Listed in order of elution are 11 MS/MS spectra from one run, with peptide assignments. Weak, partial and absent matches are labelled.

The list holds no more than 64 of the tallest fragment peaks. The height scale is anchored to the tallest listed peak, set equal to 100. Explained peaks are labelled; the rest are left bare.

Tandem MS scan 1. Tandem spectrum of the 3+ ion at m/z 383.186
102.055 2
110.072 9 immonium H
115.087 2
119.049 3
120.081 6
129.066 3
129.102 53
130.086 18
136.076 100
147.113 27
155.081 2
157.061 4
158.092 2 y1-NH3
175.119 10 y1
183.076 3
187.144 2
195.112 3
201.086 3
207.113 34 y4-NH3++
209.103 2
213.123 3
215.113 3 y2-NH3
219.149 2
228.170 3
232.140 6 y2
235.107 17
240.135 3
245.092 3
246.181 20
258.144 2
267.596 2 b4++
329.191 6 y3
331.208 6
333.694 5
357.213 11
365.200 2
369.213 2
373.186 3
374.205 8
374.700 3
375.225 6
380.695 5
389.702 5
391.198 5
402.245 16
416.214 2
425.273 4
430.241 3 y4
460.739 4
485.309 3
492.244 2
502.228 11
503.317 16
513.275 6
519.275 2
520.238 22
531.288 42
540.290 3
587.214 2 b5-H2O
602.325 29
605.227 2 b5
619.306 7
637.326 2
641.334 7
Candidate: [Formyl]-HHC[Carbamidomethyl]AAITPGR, probability 35%

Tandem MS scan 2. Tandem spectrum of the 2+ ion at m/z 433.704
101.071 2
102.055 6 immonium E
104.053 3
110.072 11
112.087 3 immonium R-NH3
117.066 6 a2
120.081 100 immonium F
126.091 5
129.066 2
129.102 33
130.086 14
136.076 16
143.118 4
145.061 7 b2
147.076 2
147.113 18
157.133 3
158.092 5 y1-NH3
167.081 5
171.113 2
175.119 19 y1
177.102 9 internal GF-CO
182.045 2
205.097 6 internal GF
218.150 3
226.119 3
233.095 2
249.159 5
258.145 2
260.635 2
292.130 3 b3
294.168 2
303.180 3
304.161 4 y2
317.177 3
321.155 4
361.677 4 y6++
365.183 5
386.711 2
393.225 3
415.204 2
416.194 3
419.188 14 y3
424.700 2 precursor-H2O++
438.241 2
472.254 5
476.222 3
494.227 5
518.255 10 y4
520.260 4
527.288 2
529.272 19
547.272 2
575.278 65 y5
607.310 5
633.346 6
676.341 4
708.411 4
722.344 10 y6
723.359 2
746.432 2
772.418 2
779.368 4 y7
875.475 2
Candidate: SGFGVS[Formyl]ER, probability 90%
Modifications: formylation on S6 | Matched intensity: 54% | Cleavages seen: 7 of 7 | Species: Mus musculus

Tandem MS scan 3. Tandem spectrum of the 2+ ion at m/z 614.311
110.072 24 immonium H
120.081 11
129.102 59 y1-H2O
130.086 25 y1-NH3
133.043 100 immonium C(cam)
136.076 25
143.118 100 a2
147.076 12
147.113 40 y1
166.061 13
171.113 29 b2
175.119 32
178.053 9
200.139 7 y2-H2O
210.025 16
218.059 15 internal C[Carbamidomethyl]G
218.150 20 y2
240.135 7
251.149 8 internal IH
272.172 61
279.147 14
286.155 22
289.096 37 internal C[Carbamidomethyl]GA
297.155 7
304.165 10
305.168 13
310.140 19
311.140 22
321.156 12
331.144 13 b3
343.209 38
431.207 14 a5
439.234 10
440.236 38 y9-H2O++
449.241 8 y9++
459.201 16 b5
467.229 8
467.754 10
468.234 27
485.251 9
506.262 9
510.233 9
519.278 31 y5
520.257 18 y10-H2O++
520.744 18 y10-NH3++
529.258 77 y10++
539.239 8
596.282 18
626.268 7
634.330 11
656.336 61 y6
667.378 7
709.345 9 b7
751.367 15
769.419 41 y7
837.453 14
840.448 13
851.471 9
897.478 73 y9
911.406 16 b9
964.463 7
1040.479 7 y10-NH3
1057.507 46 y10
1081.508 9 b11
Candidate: GLC[Carbamidomethyl]GAIHSS[Formyl]VAK, probability 45%; alternatively GLC[Carbamidomethyl]GAIHS[Formyl]SVAK, probability 45%
The doubt is over which residue is modified.
Species: Mus musculus

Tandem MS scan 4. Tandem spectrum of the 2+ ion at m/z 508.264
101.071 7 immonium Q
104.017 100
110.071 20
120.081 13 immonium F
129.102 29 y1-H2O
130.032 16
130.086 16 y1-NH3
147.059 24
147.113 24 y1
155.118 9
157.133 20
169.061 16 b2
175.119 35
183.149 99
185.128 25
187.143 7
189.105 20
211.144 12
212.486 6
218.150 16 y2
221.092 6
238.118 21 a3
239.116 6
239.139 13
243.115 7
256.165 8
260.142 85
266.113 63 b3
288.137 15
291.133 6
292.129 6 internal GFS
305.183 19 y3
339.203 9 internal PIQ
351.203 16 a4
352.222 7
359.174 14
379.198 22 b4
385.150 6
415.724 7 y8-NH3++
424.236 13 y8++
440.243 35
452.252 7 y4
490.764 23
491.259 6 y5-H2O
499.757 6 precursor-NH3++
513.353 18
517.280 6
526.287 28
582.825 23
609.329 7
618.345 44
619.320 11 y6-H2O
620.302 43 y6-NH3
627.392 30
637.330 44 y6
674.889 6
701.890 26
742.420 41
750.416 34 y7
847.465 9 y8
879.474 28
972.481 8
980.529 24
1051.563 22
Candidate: AN[Ammonia-loss]PIQGFSAK, probability 75%

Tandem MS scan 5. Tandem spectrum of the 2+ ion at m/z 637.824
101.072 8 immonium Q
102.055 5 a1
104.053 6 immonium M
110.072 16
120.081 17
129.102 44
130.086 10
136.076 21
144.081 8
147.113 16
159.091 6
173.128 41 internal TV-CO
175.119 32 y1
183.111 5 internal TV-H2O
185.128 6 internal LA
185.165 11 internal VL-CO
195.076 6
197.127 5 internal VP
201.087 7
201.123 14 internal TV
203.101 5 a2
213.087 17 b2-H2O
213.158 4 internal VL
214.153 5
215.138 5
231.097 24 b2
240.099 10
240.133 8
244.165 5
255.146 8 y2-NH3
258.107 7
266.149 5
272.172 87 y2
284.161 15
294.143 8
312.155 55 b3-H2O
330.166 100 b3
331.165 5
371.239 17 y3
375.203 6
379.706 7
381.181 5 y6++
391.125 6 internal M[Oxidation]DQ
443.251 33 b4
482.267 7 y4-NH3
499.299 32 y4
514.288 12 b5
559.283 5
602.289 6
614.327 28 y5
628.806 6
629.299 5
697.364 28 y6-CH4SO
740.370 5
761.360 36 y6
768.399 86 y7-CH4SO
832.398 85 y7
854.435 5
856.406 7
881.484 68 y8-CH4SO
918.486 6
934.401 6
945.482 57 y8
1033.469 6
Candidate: [Formyl]-TTVLAM[Oxidation]DQVPR, probability 80%; alternatively TT[Formyl]VLAM[Oxidation]DQVPR, probability 5%
The doubt is over which residue is modified.

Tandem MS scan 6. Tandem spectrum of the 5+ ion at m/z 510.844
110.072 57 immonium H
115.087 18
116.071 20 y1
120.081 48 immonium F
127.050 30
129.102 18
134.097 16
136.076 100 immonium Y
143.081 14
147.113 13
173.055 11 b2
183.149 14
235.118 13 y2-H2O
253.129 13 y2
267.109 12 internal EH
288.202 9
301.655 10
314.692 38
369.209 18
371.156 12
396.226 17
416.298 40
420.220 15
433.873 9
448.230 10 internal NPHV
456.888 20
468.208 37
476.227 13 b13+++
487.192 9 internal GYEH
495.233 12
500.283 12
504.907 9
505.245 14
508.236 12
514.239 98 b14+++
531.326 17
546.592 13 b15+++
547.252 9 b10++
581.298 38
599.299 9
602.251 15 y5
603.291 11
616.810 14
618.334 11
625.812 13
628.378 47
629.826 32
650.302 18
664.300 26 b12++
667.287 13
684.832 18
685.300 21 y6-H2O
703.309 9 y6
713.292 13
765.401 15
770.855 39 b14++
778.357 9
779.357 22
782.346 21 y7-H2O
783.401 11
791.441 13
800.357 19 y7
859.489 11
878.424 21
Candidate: GDGNHTLFHNPHVNPLPTGYEHP, probability 99%
Modifications: none | Matched intensity: 43% | Cleavages seen: 11 of 22 | Species: Mus musculus

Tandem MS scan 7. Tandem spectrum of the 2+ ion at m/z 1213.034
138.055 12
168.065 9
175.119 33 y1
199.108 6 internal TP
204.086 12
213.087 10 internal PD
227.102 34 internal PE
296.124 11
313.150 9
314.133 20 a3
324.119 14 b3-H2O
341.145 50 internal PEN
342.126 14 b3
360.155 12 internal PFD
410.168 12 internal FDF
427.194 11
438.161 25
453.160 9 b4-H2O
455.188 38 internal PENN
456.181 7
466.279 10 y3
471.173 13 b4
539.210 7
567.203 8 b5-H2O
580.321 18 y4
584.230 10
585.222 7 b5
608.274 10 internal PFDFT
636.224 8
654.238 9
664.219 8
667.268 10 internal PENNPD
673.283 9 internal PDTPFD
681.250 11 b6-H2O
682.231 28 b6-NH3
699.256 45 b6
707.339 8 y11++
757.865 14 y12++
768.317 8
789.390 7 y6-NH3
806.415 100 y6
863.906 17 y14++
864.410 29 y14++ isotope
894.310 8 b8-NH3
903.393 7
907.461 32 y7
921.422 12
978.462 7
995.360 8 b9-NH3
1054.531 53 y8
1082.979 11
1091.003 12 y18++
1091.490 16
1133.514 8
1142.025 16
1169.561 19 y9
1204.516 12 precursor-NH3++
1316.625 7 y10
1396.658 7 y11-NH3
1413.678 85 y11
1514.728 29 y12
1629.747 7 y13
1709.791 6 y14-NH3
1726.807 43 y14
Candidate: [Formyl]-DTPENNPDTPFDFTPENYKR, probability 55%; alternatively DT[Formyl]PENNPDTPFDFTPENYKR, probability 30%
The doubt is over which residue is modified.
Species: Mus musculus

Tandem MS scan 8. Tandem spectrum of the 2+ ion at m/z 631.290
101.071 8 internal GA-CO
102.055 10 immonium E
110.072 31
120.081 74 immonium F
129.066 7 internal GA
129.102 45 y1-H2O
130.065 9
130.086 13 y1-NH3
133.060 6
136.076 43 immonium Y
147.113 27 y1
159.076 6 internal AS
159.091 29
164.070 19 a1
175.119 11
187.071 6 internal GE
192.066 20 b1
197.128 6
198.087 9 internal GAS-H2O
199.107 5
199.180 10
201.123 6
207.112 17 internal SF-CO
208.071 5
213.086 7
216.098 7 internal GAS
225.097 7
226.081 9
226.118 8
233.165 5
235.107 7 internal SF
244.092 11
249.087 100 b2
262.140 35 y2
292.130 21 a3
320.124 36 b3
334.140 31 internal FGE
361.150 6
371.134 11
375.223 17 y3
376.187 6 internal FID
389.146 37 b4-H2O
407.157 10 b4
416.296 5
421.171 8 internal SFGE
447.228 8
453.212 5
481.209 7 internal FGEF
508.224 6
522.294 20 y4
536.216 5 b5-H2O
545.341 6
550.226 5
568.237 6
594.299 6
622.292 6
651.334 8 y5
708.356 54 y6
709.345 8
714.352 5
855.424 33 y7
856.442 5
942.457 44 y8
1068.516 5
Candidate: [Formyl]-YGASFGEFIDK, probability 90%
Modifications: formylation on the N-terminus | Matched intensity: 75% | Cleavages seen: 10 of 10 | Species: Mus musculus

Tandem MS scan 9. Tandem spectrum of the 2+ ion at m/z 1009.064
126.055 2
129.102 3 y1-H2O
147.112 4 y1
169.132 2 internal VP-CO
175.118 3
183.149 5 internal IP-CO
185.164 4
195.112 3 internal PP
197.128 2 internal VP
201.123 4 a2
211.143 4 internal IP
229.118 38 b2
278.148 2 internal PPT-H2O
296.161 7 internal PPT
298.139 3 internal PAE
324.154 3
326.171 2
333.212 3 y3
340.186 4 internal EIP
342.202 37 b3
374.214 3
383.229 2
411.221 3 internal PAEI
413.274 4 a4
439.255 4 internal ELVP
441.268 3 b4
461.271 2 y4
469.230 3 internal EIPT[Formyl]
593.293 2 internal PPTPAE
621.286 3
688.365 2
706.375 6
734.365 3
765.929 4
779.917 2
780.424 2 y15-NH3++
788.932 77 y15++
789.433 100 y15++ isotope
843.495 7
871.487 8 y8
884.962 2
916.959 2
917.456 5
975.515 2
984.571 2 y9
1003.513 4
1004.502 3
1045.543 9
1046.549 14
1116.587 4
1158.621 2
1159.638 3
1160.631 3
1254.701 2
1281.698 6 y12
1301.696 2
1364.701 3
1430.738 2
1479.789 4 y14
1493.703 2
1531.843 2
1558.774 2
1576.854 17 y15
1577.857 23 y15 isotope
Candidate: VELVPPTPAEIPT[Formyl]AIQSVK, probability 85%
Modifications: formylation on T13 | Matched intensity: 77% | Cleavages seen: 10 of 18 | Species: Mus musculus

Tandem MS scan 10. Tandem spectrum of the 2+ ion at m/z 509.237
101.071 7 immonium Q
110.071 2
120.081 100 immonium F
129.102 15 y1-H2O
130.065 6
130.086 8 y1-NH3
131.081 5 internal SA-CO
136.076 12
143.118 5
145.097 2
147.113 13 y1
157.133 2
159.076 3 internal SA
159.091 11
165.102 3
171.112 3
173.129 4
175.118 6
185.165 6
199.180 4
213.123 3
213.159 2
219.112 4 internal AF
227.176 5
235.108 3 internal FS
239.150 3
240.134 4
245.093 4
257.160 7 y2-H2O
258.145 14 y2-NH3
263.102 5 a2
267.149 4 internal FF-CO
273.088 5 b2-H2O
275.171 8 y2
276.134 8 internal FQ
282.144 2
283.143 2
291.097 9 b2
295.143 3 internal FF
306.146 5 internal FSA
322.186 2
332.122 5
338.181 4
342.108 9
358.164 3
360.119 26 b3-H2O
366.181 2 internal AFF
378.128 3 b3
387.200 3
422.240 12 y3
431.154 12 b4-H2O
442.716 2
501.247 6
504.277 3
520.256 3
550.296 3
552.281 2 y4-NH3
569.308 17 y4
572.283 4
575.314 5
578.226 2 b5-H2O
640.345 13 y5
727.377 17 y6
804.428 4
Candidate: [Formyl]-DFSAFFQK, probability 85%
Modifications: formylation on the N-terminus | Matched intensity: 69% | Cleavages seen: 6 of 7 | Species: Mus musculus

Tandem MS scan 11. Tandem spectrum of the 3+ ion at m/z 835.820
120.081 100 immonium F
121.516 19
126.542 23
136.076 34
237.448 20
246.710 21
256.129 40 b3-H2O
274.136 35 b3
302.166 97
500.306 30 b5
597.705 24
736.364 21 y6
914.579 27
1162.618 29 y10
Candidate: TTALIISVLGFLIALELNNLTM[Oxidation]K at M+1, probability 60%

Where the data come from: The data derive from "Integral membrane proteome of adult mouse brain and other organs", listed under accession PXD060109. Sample organism: Mus musculus. Recorded for this sample: genotype: wild type; material: heart; extract: integral membrane fraction (carbonate-extracted); time: adult. The digest was prepared with trypsin.